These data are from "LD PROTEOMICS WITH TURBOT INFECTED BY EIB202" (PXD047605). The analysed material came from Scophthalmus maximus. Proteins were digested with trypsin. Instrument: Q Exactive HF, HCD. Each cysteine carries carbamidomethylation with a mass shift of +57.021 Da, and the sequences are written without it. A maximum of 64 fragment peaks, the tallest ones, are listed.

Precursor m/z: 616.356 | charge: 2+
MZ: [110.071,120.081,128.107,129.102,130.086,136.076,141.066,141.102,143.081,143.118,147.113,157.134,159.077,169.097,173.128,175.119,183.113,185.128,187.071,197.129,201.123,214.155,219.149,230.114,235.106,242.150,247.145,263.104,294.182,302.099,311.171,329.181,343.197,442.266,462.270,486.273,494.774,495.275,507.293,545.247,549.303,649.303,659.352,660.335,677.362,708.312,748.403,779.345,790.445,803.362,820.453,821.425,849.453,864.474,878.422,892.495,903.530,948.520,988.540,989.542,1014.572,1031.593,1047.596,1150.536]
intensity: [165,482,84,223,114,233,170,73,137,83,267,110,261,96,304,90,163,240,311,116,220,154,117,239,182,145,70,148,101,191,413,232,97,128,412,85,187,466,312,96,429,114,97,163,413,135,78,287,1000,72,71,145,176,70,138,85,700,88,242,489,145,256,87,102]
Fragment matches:
m/z 120.081: immonium F
m/z 129.102: y1-H2O
m/z 130.086: y1-NH3
m/z 141.102: internal PA-CO
m/z 147.113: y1
m/z 169.097: internal PA
m/z 173.128: a2
m/z 183.113: b2-H2O
m/z 201.123: b2
m/z 214.155: internal QI-CO
m/z 230.114: internal TQ
m/z 242.150: internal QI
m/z 294.182: y2
m/z 311.171: b3-H2O
m/z 329.181: b3
m/z 343.197: internal TQI
m/z 442.266: b4
m/z 462.270: y4
m/z 507.293: y9-H2O^2
m/z 549.303: y5
m/z 659.352: y6-H2O
m/z 660.335: y6-NH3
m/z 677.362: y6
m/z 790.445: y7
m/z 903.530: y8
m/z 1031.593: y9
Interpretation: VTQILQSPAFK, probability 99%
Mods: none
Chemical formula: C57H94N14O16
Intensity explained: 54%
Backbone bonds with an ion: 8 of 10
Probable co-eluting peptide: GEDFVFGSQVAYTCHK [z=3] - b2 187.071, b3 302.099, y4 545.247, y5 708.312, y7 878.422, y10 1150.536